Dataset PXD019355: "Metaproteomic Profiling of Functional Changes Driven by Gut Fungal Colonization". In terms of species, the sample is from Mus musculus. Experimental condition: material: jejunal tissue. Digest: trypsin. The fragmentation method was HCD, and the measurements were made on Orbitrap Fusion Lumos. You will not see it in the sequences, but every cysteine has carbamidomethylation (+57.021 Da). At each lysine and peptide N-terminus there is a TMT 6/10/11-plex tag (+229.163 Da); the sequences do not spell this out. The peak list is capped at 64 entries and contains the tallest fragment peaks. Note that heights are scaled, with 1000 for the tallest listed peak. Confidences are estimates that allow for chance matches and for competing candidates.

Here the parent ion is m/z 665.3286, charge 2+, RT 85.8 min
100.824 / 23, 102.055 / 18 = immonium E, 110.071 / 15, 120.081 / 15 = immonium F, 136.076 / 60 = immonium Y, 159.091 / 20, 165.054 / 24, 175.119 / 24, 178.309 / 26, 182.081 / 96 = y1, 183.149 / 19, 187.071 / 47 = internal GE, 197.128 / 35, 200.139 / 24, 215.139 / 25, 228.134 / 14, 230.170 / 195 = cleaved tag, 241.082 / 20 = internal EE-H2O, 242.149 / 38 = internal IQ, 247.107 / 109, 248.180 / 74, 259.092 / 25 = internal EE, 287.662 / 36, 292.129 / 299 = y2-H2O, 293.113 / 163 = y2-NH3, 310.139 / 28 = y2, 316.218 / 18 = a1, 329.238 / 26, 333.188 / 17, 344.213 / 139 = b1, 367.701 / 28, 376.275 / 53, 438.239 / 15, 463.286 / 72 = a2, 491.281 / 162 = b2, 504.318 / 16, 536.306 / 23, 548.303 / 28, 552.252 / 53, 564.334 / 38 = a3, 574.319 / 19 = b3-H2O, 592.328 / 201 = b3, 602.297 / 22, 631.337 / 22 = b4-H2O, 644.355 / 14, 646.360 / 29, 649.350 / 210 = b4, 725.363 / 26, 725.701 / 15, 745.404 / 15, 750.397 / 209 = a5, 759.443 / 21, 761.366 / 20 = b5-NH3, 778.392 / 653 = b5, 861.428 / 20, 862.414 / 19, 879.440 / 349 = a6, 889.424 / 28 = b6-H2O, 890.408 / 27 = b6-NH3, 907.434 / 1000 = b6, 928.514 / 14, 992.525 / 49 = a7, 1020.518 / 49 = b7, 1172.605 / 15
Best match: NFTGEEIQY
Posterior probability: 0.99
Modified residues: only the fixed ones; Chemical formula: C57[13C]4H89N12[15N]O20; Theoretical neutral mass: 1328.6451 Da; Mass error: -1.9 ppm; Intensity explained: 82%; Bonds covered: 8 of 8; From protein: Ornithine transcarbamylase, mitochondrial (Otc, P11725); Position in protein: 47-55; Taxon: Mus musculus; Measured neutral mass: 1328.643 Da; Specificity: one end was not made by the enzyme